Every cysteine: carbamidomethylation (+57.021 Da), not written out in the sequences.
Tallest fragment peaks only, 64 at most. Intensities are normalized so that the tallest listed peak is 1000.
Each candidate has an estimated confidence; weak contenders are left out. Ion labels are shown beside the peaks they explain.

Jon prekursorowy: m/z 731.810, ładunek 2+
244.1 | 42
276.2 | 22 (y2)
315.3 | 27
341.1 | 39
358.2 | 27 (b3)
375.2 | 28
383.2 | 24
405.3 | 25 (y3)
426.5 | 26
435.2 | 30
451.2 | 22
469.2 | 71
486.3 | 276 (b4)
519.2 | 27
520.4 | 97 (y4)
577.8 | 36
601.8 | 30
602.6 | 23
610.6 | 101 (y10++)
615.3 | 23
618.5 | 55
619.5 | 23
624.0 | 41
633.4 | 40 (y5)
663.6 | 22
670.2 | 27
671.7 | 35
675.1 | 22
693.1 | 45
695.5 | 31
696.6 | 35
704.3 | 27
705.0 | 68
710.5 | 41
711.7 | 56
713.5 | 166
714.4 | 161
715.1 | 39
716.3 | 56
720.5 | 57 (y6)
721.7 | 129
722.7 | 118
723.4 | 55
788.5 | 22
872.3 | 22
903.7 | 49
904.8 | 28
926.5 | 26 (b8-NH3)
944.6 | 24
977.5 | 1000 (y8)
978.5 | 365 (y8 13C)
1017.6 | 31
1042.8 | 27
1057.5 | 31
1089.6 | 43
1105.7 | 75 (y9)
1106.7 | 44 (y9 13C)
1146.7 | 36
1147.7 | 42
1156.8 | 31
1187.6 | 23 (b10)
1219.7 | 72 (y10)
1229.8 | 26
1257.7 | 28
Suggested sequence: NENQPCSLDEEK (confidence 0.99)
PTMs: only the fixed ones
Matched intensity: 51%
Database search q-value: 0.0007
Source protein: Putative lipoprotein YvcA (yvcA, O06965)
Residues: 209-220
Species: Bacillus subtilis
Measured neutral mass: 1461.605 Da
Order taken from the database: N1-E2, P5-C6, E11-K12

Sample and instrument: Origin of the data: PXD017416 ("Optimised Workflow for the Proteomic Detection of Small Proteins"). Derived from Bacillus subtilis subsp. subtilis str. 168. Conditions of this sample: strain: 168 trp+; material: cells (intracellular proteins); extract: Lys-C digest; method: LTQ Orbitrap Elite, CID. Ions fragmented via CID. MS2 resolution: low (0.5 m/z tolerance).